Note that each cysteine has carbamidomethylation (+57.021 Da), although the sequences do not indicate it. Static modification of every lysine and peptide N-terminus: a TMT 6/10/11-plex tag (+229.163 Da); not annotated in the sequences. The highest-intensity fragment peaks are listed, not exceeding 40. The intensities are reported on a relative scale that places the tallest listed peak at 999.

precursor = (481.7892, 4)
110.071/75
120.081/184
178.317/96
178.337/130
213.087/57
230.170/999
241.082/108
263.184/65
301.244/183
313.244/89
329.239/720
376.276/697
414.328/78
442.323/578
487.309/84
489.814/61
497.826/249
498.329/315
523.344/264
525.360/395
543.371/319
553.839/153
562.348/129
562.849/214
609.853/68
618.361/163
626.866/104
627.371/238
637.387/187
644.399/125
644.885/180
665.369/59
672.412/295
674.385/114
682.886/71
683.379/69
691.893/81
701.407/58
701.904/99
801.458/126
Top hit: VITEEEKNFK
Posterior probability: 99%
PTMs: only the fixed ones
Formula: C79[13C]12H149N16[15N]3O25
Theoretical neutral mass: 1923.1286 Da
Intensity explained: 73%
Bonds covered: 9 of 9
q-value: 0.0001
Protein's organism: Homo sapiens
Order not shown by the fragments: none
What each peak is: 120.081 [imm F], 230.170 [intact tag], 301.244 [a1], 329.239 [b1], 376.276 [y1], 414.328 [a2], 442.323 [b2], 487.309 [int EK], 497.826 [y4(2+)], 523.344 [y2], 525.360 [b3-18], 543.371 [b3], 553.839 [y5-17(2+)], 562.348 [y5(2+)], 618.361 [y6-17(2+)], 626.866 [y6(2+)], 637.387 [y3], 672.412 [b4], 701.407 [b8(2+)], 701.904 [b8(2+) 13C], 801.458 [b5]

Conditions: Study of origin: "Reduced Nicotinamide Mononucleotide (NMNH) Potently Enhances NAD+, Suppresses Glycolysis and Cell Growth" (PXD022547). The sample under study is from Homo sapiens. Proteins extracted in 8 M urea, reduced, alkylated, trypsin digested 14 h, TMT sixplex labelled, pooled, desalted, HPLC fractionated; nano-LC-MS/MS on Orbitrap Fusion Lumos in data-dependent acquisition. Conditions of this sample: material: cultured cells. The digestion used trypsin. The instrument in this experiment was Orbitrap Fusion Lumos; ions were fragmented by HCD.